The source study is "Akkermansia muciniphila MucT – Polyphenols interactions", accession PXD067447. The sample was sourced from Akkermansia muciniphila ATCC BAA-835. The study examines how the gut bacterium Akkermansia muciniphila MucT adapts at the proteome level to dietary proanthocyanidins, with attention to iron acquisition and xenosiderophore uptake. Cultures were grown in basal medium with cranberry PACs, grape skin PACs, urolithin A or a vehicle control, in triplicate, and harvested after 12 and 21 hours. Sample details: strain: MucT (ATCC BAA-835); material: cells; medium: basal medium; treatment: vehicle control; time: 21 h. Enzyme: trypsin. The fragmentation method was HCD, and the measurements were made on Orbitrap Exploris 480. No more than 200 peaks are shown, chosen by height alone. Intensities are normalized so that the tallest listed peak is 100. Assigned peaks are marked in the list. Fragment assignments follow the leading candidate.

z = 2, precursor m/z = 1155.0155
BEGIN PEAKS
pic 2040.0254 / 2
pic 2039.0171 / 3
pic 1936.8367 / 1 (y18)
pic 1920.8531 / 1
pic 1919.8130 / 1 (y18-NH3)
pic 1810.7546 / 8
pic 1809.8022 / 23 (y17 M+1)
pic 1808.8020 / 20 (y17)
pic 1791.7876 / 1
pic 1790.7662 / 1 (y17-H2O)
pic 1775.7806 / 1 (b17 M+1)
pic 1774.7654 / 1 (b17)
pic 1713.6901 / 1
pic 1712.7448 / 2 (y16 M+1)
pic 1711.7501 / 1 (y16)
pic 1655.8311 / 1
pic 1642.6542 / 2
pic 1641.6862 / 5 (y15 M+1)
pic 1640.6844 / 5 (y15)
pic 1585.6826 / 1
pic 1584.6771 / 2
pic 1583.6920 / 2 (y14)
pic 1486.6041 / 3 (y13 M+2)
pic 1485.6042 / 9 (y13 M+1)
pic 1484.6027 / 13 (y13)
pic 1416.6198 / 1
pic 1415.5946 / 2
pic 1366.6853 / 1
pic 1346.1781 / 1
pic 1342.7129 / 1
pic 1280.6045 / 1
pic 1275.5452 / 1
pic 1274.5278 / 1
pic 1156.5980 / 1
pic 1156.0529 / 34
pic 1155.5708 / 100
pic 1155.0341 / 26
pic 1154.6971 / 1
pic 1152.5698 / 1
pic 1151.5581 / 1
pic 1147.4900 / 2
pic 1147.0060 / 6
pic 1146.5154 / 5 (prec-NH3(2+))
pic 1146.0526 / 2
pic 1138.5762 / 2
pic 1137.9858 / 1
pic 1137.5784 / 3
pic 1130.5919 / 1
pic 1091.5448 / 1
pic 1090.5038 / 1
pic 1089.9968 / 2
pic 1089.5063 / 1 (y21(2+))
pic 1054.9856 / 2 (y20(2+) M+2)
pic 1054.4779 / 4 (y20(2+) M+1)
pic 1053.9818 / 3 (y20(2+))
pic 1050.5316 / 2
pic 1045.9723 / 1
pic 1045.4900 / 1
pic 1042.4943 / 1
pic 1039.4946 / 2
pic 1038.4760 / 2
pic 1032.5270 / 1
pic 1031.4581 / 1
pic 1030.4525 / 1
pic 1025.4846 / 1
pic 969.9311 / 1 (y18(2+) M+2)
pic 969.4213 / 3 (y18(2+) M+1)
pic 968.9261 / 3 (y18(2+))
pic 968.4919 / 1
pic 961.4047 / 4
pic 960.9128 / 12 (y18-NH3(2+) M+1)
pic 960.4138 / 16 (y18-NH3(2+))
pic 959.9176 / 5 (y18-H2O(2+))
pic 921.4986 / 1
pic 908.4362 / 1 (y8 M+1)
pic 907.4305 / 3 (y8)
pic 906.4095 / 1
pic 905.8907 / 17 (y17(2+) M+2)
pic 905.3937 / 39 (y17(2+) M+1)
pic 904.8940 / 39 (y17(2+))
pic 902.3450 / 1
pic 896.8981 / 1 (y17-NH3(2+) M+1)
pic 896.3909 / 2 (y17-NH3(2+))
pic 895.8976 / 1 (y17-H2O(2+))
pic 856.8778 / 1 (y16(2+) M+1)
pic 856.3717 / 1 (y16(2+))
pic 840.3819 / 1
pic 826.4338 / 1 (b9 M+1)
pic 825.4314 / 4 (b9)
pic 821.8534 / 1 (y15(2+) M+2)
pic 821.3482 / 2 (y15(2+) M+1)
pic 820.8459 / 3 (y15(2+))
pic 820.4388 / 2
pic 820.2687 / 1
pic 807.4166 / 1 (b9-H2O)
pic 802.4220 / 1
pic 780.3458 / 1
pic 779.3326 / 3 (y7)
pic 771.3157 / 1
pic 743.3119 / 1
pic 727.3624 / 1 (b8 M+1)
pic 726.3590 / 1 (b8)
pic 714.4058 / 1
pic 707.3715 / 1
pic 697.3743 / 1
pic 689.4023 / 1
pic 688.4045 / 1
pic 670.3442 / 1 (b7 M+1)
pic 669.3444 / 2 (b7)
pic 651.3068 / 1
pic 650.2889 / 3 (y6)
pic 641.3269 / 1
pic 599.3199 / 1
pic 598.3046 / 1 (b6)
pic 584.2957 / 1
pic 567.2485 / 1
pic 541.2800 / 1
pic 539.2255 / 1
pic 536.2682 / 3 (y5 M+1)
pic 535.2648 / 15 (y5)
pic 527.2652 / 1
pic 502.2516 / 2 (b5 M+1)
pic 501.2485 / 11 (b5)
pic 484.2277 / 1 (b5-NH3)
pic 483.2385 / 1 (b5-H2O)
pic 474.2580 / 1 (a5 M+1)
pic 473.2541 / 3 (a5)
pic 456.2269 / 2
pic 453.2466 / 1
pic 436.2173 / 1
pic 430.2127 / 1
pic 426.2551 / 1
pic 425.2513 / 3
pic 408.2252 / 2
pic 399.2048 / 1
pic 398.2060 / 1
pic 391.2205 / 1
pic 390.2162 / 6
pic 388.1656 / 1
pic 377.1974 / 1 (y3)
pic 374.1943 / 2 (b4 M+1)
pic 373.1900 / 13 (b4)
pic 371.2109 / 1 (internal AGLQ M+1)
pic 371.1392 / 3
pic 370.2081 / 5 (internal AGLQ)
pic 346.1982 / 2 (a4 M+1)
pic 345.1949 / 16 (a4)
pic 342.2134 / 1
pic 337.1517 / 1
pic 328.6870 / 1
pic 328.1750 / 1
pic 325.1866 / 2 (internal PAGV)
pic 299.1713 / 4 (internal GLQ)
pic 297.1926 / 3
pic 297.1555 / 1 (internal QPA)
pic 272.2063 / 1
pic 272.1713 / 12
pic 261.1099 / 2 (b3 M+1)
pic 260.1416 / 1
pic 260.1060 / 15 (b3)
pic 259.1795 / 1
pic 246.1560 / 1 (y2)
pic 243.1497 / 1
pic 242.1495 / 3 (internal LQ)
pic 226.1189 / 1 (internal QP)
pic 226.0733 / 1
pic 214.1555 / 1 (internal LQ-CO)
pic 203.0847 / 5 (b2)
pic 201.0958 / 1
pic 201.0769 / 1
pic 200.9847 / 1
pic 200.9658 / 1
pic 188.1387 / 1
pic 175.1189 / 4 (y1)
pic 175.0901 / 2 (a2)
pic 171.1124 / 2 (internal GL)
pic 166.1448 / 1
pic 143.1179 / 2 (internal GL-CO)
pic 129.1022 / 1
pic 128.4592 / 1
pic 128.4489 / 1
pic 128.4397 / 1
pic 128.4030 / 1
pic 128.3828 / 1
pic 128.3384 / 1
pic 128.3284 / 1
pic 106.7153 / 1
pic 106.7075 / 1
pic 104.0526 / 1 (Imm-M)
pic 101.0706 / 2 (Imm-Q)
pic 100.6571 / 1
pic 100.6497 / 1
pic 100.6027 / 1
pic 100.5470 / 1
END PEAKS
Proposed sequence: MAGLQPAGVCCE[Dehydrated]IM[Oxidation]KEDGTMAR (0.85)
Molecular formula: C93H157N27O31S5; Mass error: +1.0 ppm; Explained intensity: 57%; Bonds covered: 16 of 21; Protein match: Riboflavin biosynthesis protein RibBA (ribBA, B2UNE8); Residues the ladder does not order: C10-M14, G18-T19